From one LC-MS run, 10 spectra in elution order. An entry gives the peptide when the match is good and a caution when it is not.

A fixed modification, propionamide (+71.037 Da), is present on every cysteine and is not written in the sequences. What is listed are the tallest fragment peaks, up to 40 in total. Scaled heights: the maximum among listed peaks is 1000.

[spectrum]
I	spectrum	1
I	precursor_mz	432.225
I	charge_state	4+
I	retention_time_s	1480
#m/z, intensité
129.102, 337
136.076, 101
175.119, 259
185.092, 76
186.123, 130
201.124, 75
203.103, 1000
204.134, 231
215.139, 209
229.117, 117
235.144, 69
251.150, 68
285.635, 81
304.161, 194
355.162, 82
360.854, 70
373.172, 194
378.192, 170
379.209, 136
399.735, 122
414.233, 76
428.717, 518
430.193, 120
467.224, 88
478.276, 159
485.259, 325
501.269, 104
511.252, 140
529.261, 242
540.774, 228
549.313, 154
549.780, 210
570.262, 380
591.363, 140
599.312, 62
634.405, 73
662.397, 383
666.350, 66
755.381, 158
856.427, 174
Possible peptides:
1. [+27.9949]-TKDGVVEITGKHEER (confidence 0.85)
Share of listed intensity explained: 55%
Assignments: 175.119 (y1); 186.123 (int. GK); 201.124 (int. VE-CO); 215.139 (int. IT); 229.117 (int. VE); 285.635 (y4 2+); 304.161 (y2); 355.162 (b3-H2O); 373.172 (b3); 378.192 (y6 2+); 428.717 (y7 2+); 430.193 (b4); 485.259 (y8 2+); 501.269 (a5); 511.252 (b5-H2O); 529.261 (b5); 540.774 (y9-H2O 2+); 549.780 (y9 2+); 570.262 (y4); 599.312 (y10 2+); 755.381 (y6); 856.427 (y7)

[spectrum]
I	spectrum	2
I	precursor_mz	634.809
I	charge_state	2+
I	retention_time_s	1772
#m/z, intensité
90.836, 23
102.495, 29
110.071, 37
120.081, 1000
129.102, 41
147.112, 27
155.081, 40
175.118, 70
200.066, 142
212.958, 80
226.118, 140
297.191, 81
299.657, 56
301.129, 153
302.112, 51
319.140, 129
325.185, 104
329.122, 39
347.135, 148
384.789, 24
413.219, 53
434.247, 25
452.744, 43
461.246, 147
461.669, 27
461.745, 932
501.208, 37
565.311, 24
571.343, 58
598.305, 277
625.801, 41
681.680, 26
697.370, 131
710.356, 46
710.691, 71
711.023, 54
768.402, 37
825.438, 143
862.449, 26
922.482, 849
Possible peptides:
1. [+27.9949]-NGFPGAVHSGAAR (confidence 0.80)
Assignments: 110.071 (immonium H); 120.081 (immonium F); 155.081 (int. PG); 175.118 (y1); 200.066 (b2); 226.118 (int. PGA); 299.657 (y6 2+); 319.140 (a3); 325.185 (int. PGAV); 329.122 (b3-H2O); 347.135 (b3); 413.219 (y9 2+); 452.744 (y10-H2O 2+); 461.246 (y5); 461.745 (y10 2+); 501.208 (b5); 598.305 (y6); 625.801 (precursor-H2O 2+); 697.370 (y7); 825.438 (y9); 922.482 (y10)

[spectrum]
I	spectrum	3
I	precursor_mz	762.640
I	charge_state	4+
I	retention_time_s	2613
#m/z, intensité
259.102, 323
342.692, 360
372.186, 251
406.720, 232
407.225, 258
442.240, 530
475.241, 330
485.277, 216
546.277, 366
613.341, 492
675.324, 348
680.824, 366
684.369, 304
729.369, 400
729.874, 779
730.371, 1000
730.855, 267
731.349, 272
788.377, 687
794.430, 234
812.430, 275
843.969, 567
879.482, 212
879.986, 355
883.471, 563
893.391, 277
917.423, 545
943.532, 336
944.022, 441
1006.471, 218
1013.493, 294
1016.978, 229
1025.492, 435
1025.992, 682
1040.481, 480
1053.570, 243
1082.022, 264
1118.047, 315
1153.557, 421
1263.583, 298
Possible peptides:
1. RLSGAQAQALGLVNHAVAQNEEGNAAYHR picked at isotope +2 (confidence 0.95)
Share of listed intensity explained: 58%
Assignments: 342.692 (b7 2+); 406.720 (b8 2+); 407.225 (b8 2+ 13C); 442.240 (b9 2+); 475.241 (y3); 485.277 (b5); 546.277 (y4); 613.341 (b6); 684.369 (b7); 731.349 (y6); 788.377 (y7); 794.430 (b16 2+); 812.430 (b8); 843.969 (b17 2+); 879.482 (b18 2+); 879.986 (b18 2+ 13C); 883.471 (b9); 917.423 (y8); 943.532 (b19 2+); 1016.978 (y19-NH3 2+); 1025.492 (y19 2+); 1025.992 (y19 2+ 13C); 1053.570 (b11); 1082.022 (y20 2+)

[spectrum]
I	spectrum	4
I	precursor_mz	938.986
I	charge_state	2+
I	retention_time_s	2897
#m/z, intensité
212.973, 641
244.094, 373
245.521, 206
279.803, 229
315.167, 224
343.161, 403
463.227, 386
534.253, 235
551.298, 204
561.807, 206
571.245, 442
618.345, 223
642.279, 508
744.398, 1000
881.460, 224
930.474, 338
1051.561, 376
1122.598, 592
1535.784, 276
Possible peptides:
1. [+27.9949]-TNVNGGAIALGHPLAGSGSR (confidence 0.90)
Share of listed intensity explained: 75%
Assignments: 244.094 (b2); 315.167 (a3); 343.161 (b3); 463.227 (y5); 561.807 (y12 2+); 571.245 (b6); 618.345 (y13 2+); 642.279 (b7); 744.398 (y8); 881.460 (y9); 930.474 (precursor-NH3 2+); 1051.561 (y11); 1122.598 (y12)

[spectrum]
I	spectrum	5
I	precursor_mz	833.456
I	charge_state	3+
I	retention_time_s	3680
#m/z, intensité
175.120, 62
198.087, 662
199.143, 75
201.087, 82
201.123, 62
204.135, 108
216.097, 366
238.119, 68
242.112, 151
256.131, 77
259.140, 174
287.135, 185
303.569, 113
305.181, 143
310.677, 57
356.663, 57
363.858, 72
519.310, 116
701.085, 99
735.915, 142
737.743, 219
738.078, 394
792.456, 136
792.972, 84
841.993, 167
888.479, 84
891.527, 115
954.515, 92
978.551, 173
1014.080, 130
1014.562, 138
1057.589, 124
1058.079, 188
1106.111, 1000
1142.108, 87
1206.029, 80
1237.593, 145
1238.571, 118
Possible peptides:
1. GSAAPSACVVLGRPGSLVAVDTLTGK picked at isotope +1 (confidence 0.90)
Share of listed intensity explained: 66%
Assignments: 198.087 (b3-H2O); 199.143 (int. VV); 201.123 (y4-NH3 2+); 204.135 (y2); 216.097 (b3); 238.119 (int. APS-H2O); 242.112 (int. PGS); 256.131 (int. APS); 259.140 (a4); 287.135 (b4); 305.181 (y3); 519.310 (y5); 735.915 (y15 2+); 792.456 (y16 2+); 841.993 (y17 2+); 891.527 (y18 2+); 978.551 (y19 2+); 1014.080 (y20 2+); 1057.589 (y21 2+); 1106.111 (y22 2+)

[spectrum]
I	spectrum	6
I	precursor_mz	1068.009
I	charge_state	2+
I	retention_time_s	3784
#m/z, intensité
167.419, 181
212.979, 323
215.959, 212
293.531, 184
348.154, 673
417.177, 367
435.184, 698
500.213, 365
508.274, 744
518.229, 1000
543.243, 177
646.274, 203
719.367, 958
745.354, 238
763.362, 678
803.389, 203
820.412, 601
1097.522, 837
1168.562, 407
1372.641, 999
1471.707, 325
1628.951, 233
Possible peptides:
1. [+27.9949]-GVYSTQVGFAGGYTPNPTYK (confidence 0.40)
Assignments: 348.154 (b3); 417.177 (b4-H2O); 435.184 (b4); 508.274 (y4); 518.229 (b5-H2O); 646.274 (b6-H2O); 719.367 (y6); 745.354 (b7-H2O); 763.362 (b7); 803.389 (y7-NH3); 820.412 (y7); 1097.522 (y10); 1168.562 (y11); 1372.641 (y13); 1471.707 (y14)

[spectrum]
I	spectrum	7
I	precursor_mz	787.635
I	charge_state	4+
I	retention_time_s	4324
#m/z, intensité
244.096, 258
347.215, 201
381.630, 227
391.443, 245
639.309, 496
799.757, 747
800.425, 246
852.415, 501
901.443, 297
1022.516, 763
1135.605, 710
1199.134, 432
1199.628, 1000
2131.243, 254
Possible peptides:
1. NSDQASM[+15.9949]PDNTAAQKVSHLLGINVTDFTR picked at isotope +1 (confidence 0.55)
Assignments: 639.309 (y5); 799.757 (y22 3+); 852.415 (y7); 901.443 (y25 3+); 1022.516 (y9); 1135.605 (y10); 1199.134 (y22 2+); 1199.628 (y22 2+ 13C)

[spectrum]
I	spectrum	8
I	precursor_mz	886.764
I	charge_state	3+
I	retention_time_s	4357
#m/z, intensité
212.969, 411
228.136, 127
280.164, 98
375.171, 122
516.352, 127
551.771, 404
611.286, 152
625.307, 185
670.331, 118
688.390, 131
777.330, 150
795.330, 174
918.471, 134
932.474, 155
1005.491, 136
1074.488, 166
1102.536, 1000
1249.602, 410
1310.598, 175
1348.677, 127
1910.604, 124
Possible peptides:
1. GLGM[+15.9949]GM[+31.9898]TVPISFAVFPSDDGDLQKK (confidence 0.35)
Assignments: 228.136 (b3); 375.171 (b4); 516.352 (y4); 551.771 (y10 2+); 625.307 (y11 2+); 688.390 (y6); 777.330 (b8-H2O); 795.330 (b8); 918.471 (y8); 932.474 (y17 2+); 1005.491 (b10); 1074.488 (b11-H2O); 1102.536 (y10); 1249.602 (y11); 1310.598 (b13); 1348.677 (y12)

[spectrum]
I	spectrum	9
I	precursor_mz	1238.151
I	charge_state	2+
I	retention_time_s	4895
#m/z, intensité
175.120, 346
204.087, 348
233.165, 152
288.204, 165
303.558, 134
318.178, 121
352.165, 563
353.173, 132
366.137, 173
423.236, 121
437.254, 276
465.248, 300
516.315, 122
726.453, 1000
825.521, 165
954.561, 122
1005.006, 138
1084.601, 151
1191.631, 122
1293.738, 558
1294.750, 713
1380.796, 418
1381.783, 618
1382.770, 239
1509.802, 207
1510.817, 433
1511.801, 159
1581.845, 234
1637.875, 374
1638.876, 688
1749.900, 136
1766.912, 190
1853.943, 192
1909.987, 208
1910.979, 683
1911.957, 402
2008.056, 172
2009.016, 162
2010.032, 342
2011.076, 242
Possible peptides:
1. FGFIVGSQ[+0.9840]GAESPLEEVPLEVLR picked at isotope +1 (confidence 0.90)
Share of listed intensity explained: 66%
Assignments: 175.120 (y1); 288.204 (y2); 352.165 (b3); 437.254 (a4); 465.248 (b4); 516.315 (y4); 726.453 (y6); 825.521 (y7); 954.561 (y8); 1293.738 (y11); 1294.750 (y11 13C); 1380.796 (y12); 1509.802 (y13); 1510.817 (y13 13C); 1637.875 (y15); 1638.876 (y15 13C); 1749.900 (y16-NH3); 1766.912 (y16); 1853.943 (y17); 1910.979 (y18); 2010.032 (y19)

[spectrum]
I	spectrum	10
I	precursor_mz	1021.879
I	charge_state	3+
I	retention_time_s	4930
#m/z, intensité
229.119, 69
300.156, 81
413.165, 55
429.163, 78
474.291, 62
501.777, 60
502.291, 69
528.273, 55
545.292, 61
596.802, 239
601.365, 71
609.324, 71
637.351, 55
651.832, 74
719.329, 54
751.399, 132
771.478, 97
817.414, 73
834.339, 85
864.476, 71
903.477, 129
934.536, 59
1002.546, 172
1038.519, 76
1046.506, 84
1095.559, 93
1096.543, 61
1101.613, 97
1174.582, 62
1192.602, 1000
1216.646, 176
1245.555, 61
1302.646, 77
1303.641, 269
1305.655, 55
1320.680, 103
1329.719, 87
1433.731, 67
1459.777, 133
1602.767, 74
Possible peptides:
1. DKTISSSLAVVDLIDAIQPGCINYDLVK picked at isotope +2 (confidence 0.99)
Share of listed intensity explained: 76%
Assignments: 229.119 (int. DL); 300.156 (int. IDA); 474.291 (y4); 501.777 (b10 2+); 528.273 (b5-NH3); 545.292 (b5); 596.802 (y10 2+); 637.351 (y5); 651.832 (y11-H2O 2+); 751.399 (y6); 864.476 (y7); 903.477 (b9); 1002.546 (b10); 1038.519 (y8); 1095.559 (y9); 1101.613 (b11); 1174.582 (y10-H2O); 1192.602 (y10); 1216.646 (b12); 1302.646 (y11-H2O); 1303.641 (y11-NH3); 1320.680 (y11); 1329.719 (b13); 1433.731 (y12); 1602.767 (y14-NH3)

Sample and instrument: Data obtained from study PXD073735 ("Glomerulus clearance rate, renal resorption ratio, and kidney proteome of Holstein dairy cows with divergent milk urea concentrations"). This one is from Bos taurus. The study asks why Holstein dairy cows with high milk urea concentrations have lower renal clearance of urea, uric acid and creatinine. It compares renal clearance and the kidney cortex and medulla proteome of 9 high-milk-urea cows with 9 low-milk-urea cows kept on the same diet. Recorded for this sample: strain: German Holstein; material: kidney cortex and medulla; medium: total mixed ration, 15% crude protein. Cleavage enzyme: trypsin. Measurements were performed with Q Exactive HF as the instrument.